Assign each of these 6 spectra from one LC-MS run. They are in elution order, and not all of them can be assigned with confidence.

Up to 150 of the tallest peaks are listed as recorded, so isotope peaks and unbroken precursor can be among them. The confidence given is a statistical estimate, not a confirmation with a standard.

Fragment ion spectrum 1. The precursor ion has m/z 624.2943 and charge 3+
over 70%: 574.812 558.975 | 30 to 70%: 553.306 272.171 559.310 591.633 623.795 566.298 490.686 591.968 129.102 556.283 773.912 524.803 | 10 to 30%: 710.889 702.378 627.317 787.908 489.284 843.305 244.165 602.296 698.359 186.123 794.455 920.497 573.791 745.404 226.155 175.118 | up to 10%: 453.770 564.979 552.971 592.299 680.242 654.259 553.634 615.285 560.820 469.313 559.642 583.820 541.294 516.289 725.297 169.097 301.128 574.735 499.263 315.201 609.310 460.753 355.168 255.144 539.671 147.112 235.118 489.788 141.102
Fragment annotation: y1 +R = 175.118; y2 +P = 272.171; y6 = 654.259; y7 +A = 725.297; b2 +KG = 186.123; b12^2+ = 573.791; b13^2+ +A = 609.310; y5-H3PO4 = 499.263; y6-H3PO4 = 556.283; y7-H3PO4 = 627.317; y8-H3PO4 = 698.359; y16-H3PO4^2+ = 710.889; b2-NH3 = 169.097; b3-H3PO4 = 255.144; b10-H3PO4^2+ = 453.770; b11-H3PO4^2+ = 489.284; b12-H3PO4^2+ = 524.803; precursor-H3PO4^3+ = 591.633; b11-H3PO4^2+ M+1 = 489.788; precursor-H3PO4^3+ M+1 = 591.968; precursor-H3PO4^3+ M+2 = 592.299
Shortlist: {"KGS(+79.97)GKRPAAAAAAGSAS(+79.97)PR": "95%", "KGS(+79.97)GKRPAAAAAAGS(+79.97)ASPR": "5%"}
The site of the modification is ambiguous.
PTMs: phosphorylation on S3 and phosphorylation on S17; Theoretical neutral mass: 1869.8612 Da; Cleavages seen: 5 of 18; Species: Homo sapiens

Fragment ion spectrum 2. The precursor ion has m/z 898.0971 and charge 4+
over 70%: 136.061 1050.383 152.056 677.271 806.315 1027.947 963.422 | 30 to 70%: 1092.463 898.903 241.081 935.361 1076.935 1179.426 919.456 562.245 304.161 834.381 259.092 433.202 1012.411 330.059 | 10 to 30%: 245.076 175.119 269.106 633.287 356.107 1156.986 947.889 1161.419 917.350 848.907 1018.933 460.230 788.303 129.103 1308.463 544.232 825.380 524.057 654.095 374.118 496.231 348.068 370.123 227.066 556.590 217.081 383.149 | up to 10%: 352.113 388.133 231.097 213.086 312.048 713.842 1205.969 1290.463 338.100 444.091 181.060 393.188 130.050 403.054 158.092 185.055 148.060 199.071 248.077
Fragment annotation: y1 +R = 175.119; y2 +E = 304.161; y3 +E = 433.202; y4 +E = 562.245; y5 +D = 677.271; y6 +E = 806.315; y7 +E = 935.361; y8 +D = 1050.383; y9 +E = 1179.426; y10 +E = 1308.463; b2 +MH = 269.106; b3 +N = 383.149; b4 +L = 496.231; b5 +H = 633.287; b8 +GTK = 919.456; b8^2+ = 460.230; b13^2+ = 713.842; b17^2+ = 947.889; b18^2+ +E = 1012.411; b19^2+ +E = 1076.935; b21^2+ +EE = 1205.969; y1-NH3 = 158.092; y4-H2O = 544.232; y6-H2O = 788.303; y7-H2O = 917.350; y9-H2O = 1161.419; y10-H2O = 1290.463; b16-H3PO4^2+ = 834.381; b18-H3PO4^2+ = 963.422; b19-H3PO4^2+ = 1027.947; b20-H3PO4^2+ = 1092.463; b21-H3PO4^2+ = 1156.986; int(SE-H2O) = 199.071; int(SE) = 217.081; int(DE-H2O) = 227.066; int(EE-CO) = 231.097; int(EE-H2O) = 241.081; int(DE) = 245.076; int(EE) = 259.092; int(DEE-H2O) = 356.107; int(EEE-H2O) = 370.123; int(DEE) = 374.118; int(EEE) = 388.133
Shortlist: {"MHNLHGTKPPPSEGS(+79.97)DEEEEEEDEEDEEER": "60%", "MHNLHGTKPPPS(+79.97)EGSDEEEEEEDEEDEEER": "35%"}
The site of the modification is ambiguous.
Species: Homo sapiens

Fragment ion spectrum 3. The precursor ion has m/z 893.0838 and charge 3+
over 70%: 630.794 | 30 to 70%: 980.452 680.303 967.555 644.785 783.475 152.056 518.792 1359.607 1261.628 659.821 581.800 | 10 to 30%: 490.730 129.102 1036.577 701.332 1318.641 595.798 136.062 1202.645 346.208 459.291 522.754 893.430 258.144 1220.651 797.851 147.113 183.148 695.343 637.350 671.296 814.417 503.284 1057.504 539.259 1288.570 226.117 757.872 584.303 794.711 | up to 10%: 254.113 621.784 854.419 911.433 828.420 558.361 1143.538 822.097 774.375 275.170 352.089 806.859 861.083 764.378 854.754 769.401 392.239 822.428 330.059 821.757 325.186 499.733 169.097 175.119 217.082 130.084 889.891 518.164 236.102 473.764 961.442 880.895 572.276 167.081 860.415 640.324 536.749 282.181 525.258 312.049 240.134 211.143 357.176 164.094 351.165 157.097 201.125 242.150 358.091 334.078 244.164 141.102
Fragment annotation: y1 +K = 147.113; y2 +Q = 275.170; y3 +A = 346.208; y4 +L = 459.291; y5 +V = 558.361; y7 +PQ = 783.475; y7^2+ = 392.239; y9 +PS = 967.555; y12 +PSS(+79.97) = 1318.641; y12^2+ = 659.821; y13^2+ +A = 695.343; b2 +TD = 217.082; b7 = 774.375; b8 +H = 911.433; b11 +S(+79.97)PI = 1288.570; b11^2+ = 644.785; b12 +A = 1359.607; b12^2+ = 680.303; y1-H2O = 129.102; y1-NH3 = 130.084; y2-NH3 = 258.144; y10-H3PO4 = 1036.577; y10-H3PO4^2+ = 518.792; y12-H3PO4 = 1220.651; b9-H3PO4 = 980.452; b9-H3PO4^2+ = 490.730; b10-H3PO4^2+ = 539.259; b11-H3PO4^2+ = 595.798; b12-H3PO4 = 1261.628; b12-H2O^2+ = 671.296; b15-H3PO4^2+ = 806.859; precursor-H3PO4^3+ = 860.415; int(AP-CO) = 141.102; int(AP) = 169.097; int(PI-CO) = 183.148; int(PI) = 211.143; int(PQ) = 226.117; int(PIA) = 282.181; int(PQV) = 325.186; int(PSS(+79.97)-H2O) = 334.078; int(PSS(+79.97)) = 352.089
Shortlist: {"TDSQSVRHS(+79.97)PIAPSS(+79.97)PSPQVLAQK": "95%"}
PTMs: phosphorylation on S9 and phosphorylation on S15; Theoretical neutral mass: 2676.2310 Da; Cleavages seen: 12 of 23; Species: Homo sapiens

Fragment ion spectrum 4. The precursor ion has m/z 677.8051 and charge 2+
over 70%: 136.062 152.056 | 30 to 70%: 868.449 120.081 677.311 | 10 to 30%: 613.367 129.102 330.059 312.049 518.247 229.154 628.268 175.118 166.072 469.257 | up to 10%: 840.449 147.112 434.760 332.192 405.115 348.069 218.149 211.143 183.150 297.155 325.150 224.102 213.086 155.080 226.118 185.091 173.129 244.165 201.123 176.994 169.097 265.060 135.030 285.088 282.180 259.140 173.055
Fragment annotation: y1 +K = 147.112; y2 +A = 218.149; y3 +N = 332.192; y6 +PAL = 613.367; y10^2+ = 518.247; b2 +DG = 173.055; y1-H2O = 129.102; y2-NH3 = 201.123; y9-H3PO4 = 840.449; y10-H3PO4^2+ = 469.257; int(PAL) = 282.180; immonium F = 120.081
Shortlist: {"DGFPS(+79.97)GTPALNAK": "55%", "DGFPSGT(+79.97)PALNAK": "40%"}
The site of the modification is ambiguous.
Species: Homo sapiens

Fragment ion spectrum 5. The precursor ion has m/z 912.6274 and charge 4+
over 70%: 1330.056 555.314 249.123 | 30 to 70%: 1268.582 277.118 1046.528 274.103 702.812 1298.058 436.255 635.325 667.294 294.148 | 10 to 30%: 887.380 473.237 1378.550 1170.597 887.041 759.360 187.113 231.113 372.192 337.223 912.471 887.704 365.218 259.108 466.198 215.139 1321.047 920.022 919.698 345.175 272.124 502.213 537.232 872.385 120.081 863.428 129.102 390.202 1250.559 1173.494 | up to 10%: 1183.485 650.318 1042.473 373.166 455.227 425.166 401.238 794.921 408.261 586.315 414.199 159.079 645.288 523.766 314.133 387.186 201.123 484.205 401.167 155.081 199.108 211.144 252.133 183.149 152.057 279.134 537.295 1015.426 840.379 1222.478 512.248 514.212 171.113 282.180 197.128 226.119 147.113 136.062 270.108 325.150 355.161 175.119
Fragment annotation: y1 +K = 147.113; y2 +M(+15.99) = 294.148; y4 +GD = 466.198; y5 +A = 537.232; y6 +L = 650.318; y20^2+ = 1222.478; y23^3+ +PTD = 919.698; y30^3+ = 1173.494; b2 +EF = 277.118; b3 +I = 390.202; y1-H2O = 129.102; y3-CH4SO = 345.175; y6-CH4SO = 586.315; y15-H3PO4^2+ = 872.385; y23-H3PO4^2+ = 1330.056; b2-H2O = 259.108; b3-H2O = 372.192; b4-H2O = 473.237; b6-H2O = 645.288; a2 = 249.123; int(GDV) = 272.124; int(TGD) = 274.103; int(PTD) = 314.133; int(EEK) = 387.186; int(GDVE) = 401.167; int(PTDAE) = 514.212; immonium F = 120.081
Shortlist: {"EFITGDVEPTDAESEWHS(+79.97)ENEEEEKLAGDM(+15.99)K": "80%", "EFITGDVEPTDAES(+79.97)EWHSENEEEEKLAGDM(+15.99)K": "10%"}
The site of the modification is ambiguous.
Species: Homo sapiens

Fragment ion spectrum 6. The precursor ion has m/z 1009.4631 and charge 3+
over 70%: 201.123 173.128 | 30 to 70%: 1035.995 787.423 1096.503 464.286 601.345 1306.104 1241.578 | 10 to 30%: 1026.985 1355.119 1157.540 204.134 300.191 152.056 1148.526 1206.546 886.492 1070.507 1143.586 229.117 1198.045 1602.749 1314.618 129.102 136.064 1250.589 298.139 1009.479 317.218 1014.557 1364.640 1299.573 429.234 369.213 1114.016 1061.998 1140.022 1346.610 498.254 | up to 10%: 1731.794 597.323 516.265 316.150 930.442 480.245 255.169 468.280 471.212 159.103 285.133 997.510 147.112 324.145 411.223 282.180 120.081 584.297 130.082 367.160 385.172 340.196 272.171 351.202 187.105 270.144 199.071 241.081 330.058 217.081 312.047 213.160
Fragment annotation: y1 +K = 147.112; y2 +G = 204.134; y3 +L = 317.218; y4 +F = 464.286; y5 +H = 601.345; y6 +W = 787.423; y7 +V = 886.492; y8 +Q = 1014.557; y9 +E = 1143.586; y13 = 1602.749; y14 +E = 1731.794; y15^2+ +K = 930.442; y17^2+ +PN = 1035.995; y22^2+ = 1299.573; b2 +SL = 201.123; b3 +V = 300.191; b4 +E = 429.234; b5 +S = 516.265; y1-H2O = 129.102; y2-NH3 = 187.105; y17-H2O^2+ = 1026.985; y18-H3PO4^2+ = 1070.507; y19-H3PO4^2+ = 1114.016; y20-H3PO4^2+ = 1157.540; y22-H3PO4^2+ = 1250.589; y24-H3PO4^2+ = 1364.640; b3-H2O = 282.180; b4-H2O = 411.223; b5-H2O = 498.254; b6-H2O = 597.323; a2 = 173.128; int(ES-H2O) = 199.071; int(LV) = 213.160; int(ES) = 217.081; int(VE) = 229.117; int(HF) = 285.133; int(VES-H2O) = 298.139; int(VES) = 316.150; int(WH) = 324.145; int(PNK) = 340.196; int(WHF) = 471.212; int(WHFL) = 584.297; immonium F = 120.081
Shortlist: {"SLVESVSSS(+79.97)PNKESNEEEQVWHFLGK": "95%"}
PTMs: phosphorylation on S9; Theoretical neutral mass: 3025.3706 Da; Cleavages seen: 17 of 25; Species: Homo sapiens

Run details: Species sampled: Homo sapiens. Recorded for this sample: material: cancer cell line. Digestion protease: trypsin. The mass spectrometer used for acquisition was Q Exactive Plus.